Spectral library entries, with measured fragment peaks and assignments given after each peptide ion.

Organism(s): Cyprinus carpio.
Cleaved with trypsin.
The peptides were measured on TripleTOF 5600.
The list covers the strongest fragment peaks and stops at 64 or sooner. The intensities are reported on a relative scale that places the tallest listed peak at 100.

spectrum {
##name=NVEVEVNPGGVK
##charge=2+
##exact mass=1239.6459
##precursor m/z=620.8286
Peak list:
[102.056, 3] [Imm-E]
[129.104, 5]
[136.077, 12]
[141.103, 4]
[169.097, 5]
[183.115, 4]
[186.122, 21] [a_2]
[212.104, 4]
[214.117, 23] [b_2]
[227.102, 3]
[229.117, 7] [int VE]
[249.159, 52]
[250.084, 3]
[277.152, 19]
[283.173, 6]
[284.123, 5]
[286.144, 4]
[298.138, 4]
[303.180, 6]
[311.172, 4] [int VNP]
[312.154, 3]
[315.163, 3] [a_3]
[325.157, 4]
[343.161, 28] [b_3]
[360.218, 3] [y_4]
[369.198, 3]
[404.226, 15]
[406.198, 7]
[408.195, 3]
[412.129, 6]
[414.238, 3]
[423.216, 3]
[430.141, 5]
[441.192, 3]
[442.233, 5] [b_4]
[457.275, 49] [y_5]
[487.263, 3]
[517.311, 13]
[554.295, 6] [y_6-NH3]
[571.317, 30] [y_6]
[585.287, 5]
[588.346, 16]
[598.294, 3]
[616.297, 5]
[653.364, 3] [y_7-NH3]
[670.387, 19] [y_7]
[675.379, 36]
[752.393, 4]
[781.412, 6] [y_8-H2O]
[799.429, 36] [y_8]
[835.414, 53]
[844.400, 9]
[853.430, 3]
[898.494, 46] [y_9]
[943.476, 8]
[946.445, 11]
[949.506, 3]
[964.453, 100]
[1009.535, 14] [y_10-H2O]
[1013.497, 5]
[1027.536, 69] [y_10]
[1072.525, 9]
[1077.547, 6]
[1136.591, 7]
}
Confidence: 99%